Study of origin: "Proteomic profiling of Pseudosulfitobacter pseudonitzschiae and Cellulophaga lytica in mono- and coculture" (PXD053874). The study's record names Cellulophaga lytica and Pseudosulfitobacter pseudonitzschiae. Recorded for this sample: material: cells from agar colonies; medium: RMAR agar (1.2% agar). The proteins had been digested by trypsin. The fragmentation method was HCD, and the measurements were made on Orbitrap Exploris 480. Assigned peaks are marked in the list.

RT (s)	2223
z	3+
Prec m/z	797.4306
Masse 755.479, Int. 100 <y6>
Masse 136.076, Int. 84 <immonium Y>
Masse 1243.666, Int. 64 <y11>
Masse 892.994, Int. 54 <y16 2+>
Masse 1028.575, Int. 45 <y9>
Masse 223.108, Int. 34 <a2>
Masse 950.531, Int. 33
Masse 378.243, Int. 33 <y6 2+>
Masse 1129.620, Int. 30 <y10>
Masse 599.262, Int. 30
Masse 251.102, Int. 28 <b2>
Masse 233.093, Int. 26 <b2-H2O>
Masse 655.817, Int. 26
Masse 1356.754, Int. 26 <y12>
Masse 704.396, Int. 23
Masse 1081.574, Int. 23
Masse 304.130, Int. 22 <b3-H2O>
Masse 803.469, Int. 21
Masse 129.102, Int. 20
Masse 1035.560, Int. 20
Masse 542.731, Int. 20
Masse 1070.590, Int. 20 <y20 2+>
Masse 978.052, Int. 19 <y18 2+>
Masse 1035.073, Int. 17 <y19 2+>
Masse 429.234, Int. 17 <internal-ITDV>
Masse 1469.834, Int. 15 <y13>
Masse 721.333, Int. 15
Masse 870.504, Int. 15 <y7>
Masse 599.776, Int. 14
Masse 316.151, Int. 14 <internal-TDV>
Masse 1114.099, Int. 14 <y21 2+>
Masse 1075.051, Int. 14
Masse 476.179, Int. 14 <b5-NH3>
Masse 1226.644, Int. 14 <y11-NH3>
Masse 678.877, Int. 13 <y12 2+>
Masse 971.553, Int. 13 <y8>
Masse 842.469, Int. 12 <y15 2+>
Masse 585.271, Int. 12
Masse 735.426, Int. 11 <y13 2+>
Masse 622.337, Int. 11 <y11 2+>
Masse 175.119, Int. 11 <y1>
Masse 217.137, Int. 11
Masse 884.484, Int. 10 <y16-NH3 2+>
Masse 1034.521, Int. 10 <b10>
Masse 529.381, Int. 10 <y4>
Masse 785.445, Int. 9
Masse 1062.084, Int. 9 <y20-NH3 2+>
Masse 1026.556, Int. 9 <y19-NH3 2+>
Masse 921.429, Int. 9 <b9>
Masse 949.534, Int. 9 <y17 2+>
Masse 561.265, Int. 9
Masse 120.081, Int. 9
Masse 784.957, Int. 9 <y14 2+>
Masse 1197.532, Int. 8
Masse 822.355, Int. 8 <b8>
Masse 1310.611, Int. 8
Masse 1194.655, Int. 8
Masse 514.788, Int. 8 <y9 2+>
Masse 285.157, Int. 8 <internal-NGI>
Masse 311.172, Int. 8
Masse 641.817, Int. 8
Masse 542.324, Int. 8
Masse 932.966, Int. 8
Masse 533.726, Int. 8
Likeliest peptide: YSANGITDVLINTGTDPELLKR
Estimated confidence: probable
Chemical formula: C104H172N28O36 | Calculated monoisotopic mass: 2389.2489 Da | Explained intensity: 70% | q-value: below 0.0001 | From protein: Glycosyl hydrolase-like 10 domain-containing protein (Celly_2336, F0RGV1) | Position in protein: 73-94 | Species: Cellulophaga lytica